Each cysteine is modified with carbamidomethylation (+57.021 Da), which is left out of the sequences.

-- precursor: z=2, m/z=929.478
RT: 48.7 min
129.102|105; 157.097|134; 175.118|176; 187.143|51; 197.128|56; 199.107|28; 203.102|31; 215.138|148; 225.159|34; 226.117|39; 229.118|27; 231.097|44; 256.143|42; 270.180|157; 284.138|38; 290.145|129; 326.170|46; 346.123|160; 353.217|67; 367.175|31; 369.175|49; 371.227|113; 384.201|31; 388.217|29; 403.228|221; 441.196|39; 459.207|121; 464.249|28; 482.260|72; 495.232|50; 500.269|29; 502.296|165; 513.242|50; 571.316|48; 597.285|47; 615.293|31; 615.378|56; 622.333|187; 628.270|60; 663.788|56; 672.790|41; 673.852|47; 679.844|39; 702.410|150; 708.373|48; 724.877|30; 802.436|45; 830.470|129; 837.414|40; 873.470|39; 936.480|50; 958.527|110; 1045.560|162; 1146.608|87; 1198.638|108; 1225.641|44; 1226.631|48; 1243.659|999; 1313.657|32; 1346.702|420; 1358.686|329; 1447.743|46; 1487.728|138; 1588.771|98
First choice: GVLTEDPTSQQSLVIDR (confidence 99%)
PTMs: none
Calculated mass: 1856.9480 Da
Observed mass: 1856.941 Da
Order not fixed by the main ion series: G1-V2
Peak annotations: 129.10 (a2), 157.10 (b2), 175.12 (y1), 187.14 (internal-LT-CO), 197.13 (internal-LT-H2O), 199.11 (internal-PT), 203.10 (internal-TE-CO), 215.14 (internal-LT), 229.12 (internal-ID), 231.10 (internal-TE), 270.18 (b3), 290.15 (y2), 346.12 (internal-TED), 353.22 (b4-H2O), 371.23 (b4), 403.23 (y3), 459.21 (internal-LTED), 482.26 (b5-H2O), 500.27 (b5), 502.30 (y4), 597.29 (b6-H2O), 615.29 (b6), 615.38 (y5), 622.33 (y11++), 679.84 (y12++), 702.41 (y6), 830.47 (y7), 958.53 (y8), 1045.56 (y9), 1146.61 (y10), 1225.64 (y11-H2O), 1226.63 (y11-NH3), 1243.66 (y11), 1358.69 (y12), 1487.73 (y13), 1588.77 (y14)
Further peaks fit a co-eluting peptide: AGPWTPEAIVEHPEAVR, charge 2, m/z 929.97; its peaks: 226.12 (b3), 513.24 (b5), 571.32 (y5), 708.37 (y6), 837.41 (y7), 936.48 (y8), 1346.70 (y12), 1447.74 (y13)

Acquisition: The sample material stems from Actinia fragacea. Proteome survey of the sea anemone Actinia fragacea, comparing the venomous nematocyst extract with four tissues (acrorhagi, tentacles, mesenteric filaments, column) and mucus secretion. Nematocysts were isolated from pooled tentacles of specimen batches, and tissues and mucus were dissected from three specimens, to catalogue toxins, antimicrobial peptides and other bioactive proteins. Recorded for this sample: extract: SDT buffer protein extract, trypsin digest. Digestion was done with trypsin. Instrument for these spectra: Q Exactive HF.